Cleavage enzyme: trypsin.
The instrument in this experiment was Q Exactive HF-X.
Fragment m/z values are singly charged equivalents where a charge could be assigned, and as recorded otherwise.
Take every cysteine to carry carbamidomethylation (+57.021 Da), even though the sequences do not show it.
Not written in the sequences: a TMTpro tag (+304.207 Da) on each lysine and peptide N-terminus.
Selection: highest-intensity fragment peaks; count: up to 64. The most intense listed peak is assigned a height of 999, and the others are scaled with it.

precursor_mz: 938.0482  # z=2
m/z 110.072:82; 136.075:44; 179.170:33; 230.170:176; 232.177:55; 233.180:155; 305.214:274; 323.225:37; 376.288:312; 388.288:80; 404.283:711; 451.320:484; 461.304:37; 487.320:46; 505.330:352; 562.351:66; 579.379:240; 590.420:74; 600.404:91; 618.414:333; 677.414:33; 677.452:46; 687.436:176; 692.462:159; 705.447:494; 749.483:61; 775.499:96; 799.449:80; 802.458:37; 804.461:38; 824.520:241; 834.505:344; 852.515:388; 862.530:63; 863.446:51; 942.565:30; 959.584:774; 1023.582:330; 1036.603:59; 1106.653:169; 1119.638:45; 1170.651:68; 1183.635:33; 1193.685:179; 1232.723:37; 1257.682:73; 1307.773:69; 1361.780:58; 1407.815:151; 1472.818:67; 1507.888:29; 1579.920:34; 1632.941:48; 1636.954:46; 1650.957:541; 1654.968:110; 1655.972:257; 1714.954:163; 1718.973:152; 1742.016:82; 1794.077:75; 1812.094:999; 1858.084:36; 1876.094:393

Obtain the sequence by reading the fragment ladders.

The precursor ion (m/z 938.0482, charge 2+) has a neutral mass of 1874.082 Da.

From a start of water plus a proton (19.018), the y ions read from the C-terminal end:
y1 451.320: +432.302 = K(+304.21)
y2 579.379: +128.059 = Q
y3 692.462: +113.083 = L/I
y(n) 1023.582: +331.120 = residues left unassigned
y(n) 1170.651: +147.069 = F
y(n) 1257.682: +87.031 = S
What is left from the last y ion to MH+: 617.41 = residues left unassigned

b fragments, read from the N-terminus, starting with one proton (1.007):
b1 404.283: +403.276 = V with the terminal +304.21
b2 505.330: +101.047 = T
b3 618.414: +113.084 = L/I
b4 705.447: +87.033 = S
b5 852.515: +147.068 = F
b7 1036.603: +184.088 = tentatively P + S, order unknown
b8 1183.635: +147.032 = M(+15.99)
Step from the final b ion to the whole peptide (MH+ - H2O): 673.44 = residues left unassigned

That gives VTLSF[184.088 Da]M[Oxidation]LQK; these steps do not settle the rest. L is written for L/I.

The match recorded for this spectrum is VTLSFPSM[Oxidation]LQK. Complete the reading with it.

- PS: calculated 184.085, observed 184.088
Whole peptide: calculated 1874.083 Da, measured 1874.082.

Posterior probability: 0.99
Ion assignments: cleaved tag (305.214); a1 (376.288); b1 (404.283); y1 (451.320); b2-H2O (487.320); b2 (505.330); y2-NH3 (562.351); y2 (579.379); a3 (590.420); b3-H2O (600.404); b3 (618.414); a4 (677.452); b4-H2O (687.436); y3 (692.462); b4 (705.447); y4-CH4SO (775.499); a5 (824.520); b5-H2O (834.505); b5 (852.515); y5-CH4SO (862.530); y6-CH4SO (959.584); y6 (1023.582); b7 (1036.603); y7-CH4SO (1106.653); b8-CH4SO (1119.638); y7 (1170.651); b8 (1183.635); y8-CH4SO (1193.685); b9-CH4SO (1232.723); y8 (1257.682); y10-CH4SO (1407.815)